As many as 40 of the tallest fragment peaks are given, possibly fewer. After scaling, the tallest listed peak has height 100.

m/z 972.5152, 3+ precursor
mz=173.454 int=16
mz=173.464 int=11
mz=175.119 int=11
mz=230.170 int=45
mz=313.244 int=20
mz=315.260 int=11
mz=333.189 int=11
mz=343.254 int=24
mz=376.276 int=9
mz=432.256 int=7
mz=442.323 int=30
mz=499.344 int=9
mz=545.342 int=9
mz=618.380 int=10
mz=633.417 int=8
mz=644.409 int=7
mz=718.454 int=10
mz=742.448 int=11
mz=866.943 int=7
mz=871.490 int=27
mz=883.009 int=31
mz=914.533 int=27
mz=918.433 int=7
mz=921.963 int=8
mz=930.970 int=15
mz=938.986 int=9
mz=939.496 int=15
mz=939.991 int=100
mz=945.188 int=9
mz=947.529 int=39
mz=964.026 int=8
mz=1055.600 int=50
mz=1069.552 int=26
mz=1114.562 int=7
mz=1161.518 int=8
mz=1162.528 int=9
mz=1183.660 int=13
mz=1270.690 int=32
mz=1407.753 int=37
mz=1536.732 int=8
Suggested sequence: [TMT6plex]-IVGGWEC[Trioxidation]EK[TMT6plex]HSQPWQVLVASR
P(correct): 0.90
Modifications: a TMT 6/10/11-plex tag on the N-terminus, trioxidation on C7 and a TMT 6/10/11-plex tag on K9
Formula: C124[13C]8H205N33[15N]2O37S
Theoretical neutral mass: 2914.5165 Da
Bond coverage: 16 of 20
Observed mass: 2914.524 Da
Order not shown by the fragments: G4-W5, P13-Q15, A19-S20
Ions assigned:
mz=173.454 int=16 [none]
mz=173.464 int=11 [none]
mz=175.119 int=11 [y1]
mz=230.170 int=45 [whole tag]
mz=313.244 int=20 [none]
mz=315.260 int=11 [a1]
mz=333.189 int=11 [y3]
mz=343.254 int=24 [b1]
mz=376.276 int=9 [none]
mz=432.256 int=7 [y4]
mz=442.323 int=30 [b2]
mz=499.344 int=9 [b3]
mz=545.342 int=9 [y5]
mz=618.380 int=10 [none]
mz=633.417 int=8 [none]
mz=644.409 int=7 [y6]
mz=718.454 int=10 [none]
mz=742.448 int=11 [b5]
mz=866.943 int=7 [b11^2]
mz=871.490 int=27 [b6]
mz=883.009 int=31 [y13^2]
mz=914.533 int=27 [none]
mz=918.433 int=7 [none]
mz=921.963 int=8 [b12-H2O^2]
mz=930.970 int=15 [b12^2]
mz=938.986 int=9 [none]
mz=939.496 int=15 [none]
mz=939.991 int=100 [none]
mz=945.188 int=9 [none]
mz=947.529 int=39 [y14^2]
mz=964.026 int=8 [none]
mz=1055.600 int=50 [y9]
mz=1069.552 int=26 [none]
mz=1114.562 int=7 [none]
mz=1161.518 int=8 [none]
mz=1162.528 int=9 [none]
mz=1183.660 int=13 [y10]
mz=1270.690 int=32 [y11]
mz=1407.753 int=37 [y12]
mz=1536.732 int=8 [none]

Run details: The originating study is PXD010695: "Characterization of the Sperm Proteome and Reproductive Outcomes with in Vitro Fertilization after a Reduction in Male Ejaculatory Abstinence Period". organism=Homo sapiens. Sample details: material: sperm from semen; clinical group: normal. The protein sample was treated with trypsin for digestion. Fragmentation: HCD; instrument: Orbitrap Fusion.